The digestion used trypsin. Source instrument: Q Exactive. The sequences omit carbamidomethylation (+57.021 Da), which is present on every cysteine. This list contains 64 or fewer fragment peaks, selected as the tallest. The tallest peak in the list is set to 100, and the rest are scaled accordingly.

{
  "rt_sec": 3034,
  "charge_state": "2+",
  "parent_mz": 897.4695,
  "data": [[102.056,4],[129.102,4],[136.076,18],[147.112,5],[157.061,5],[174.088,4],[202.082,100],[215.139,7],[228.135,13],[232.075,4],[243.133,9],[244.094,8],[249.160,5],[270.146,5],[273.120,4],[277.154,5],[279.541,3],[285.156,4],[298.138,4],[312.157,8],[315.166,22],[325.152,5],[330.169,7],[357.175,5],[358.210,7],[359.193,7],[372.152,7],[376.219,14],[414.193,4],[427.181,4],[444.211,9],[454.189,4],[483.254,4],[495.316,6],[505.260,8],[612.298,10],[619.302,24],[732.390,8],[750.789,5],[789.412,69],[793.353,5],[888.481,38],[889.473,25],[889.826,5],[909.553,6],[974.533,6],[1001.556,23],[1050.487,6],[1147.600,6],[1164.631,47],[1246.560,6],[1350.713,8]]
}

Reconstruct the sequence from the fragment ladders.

Converting the precursor at m/z 897.4695 (2+) to neutral mass gives 1792.924 Da.

y ladder, starting at 19.018 for water plus a proton, read from the C-terminus:
y1 147.112: +128.094 = K
y3 376.219: +229.107 = maybe Q + T; order not shown
y4 505.260: +129.041 = E
y5 619.302: +114.042 = N
y6 732.390: +113.088 = L/I
y7 789.412: +57.022 = G
y8 888.481: +99.069 = V
y9 1001.556: +113.075 = L/I
y10 1164.631: +163.075 = Y
y? 1350.713: +186.082 = maybe W, or A + D, or E + G, or S + V; order not shown
MH+ - last y ion: 443.22 = a stretch that the mass alone does not identify

b ladder as read from the N-terminus, with a proton (1.007) as the base:
b2 202.082: +201.075 = maybe N + S; order not shown
b3 315.166: +113.084 = L/I
b4 444.211: +129.045 = E

That gives <gap 201.075>LE<gap 186.082>YLVGLNE<gap 229.107>K; these steps do not settle the rest. Any L could be I.

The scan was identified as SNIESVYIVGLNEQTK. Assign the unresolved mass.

Gap 201.075 -> SN (201.075)
Gap 186.082 -> SV (186.100)
Gap 229.107 -> QT (229.106)
Peptide mass: 1792.921 Da (calculated).

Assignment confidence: 99%
Fragment assignments:
imm E: 102.056
y1-H2O: 129.102
imm Y: 136.076
y1: 147.112
a2: 174.088
b2: 202.082
int. IE-CO: 215.139
int. NI: 228.135
int. IE: 243.133
int. NE: 244.094
int. YI-CO: 249.160
int. YI: 277.154
int. GLN: 285.156
b3-NH3: 298.138
int. IES-H2O: 312.157
b3: 315.166
int. IES: 330.169
int. NIE: 357.175
y3-H2O: 358.210
y3-NH3: 359.193
int. NEQ: 372.152
y3: 376.219
b4-NH3: 427.181
b4: 444.211
y4: 505.260
b6-H2O: 612.298
y5: 619.302
y6: 732.390
y7: 789.412
y8: 888.481
y9: 1001.556
y10-NH3: 1147.600
y10: 1164.631
y12: 1350.713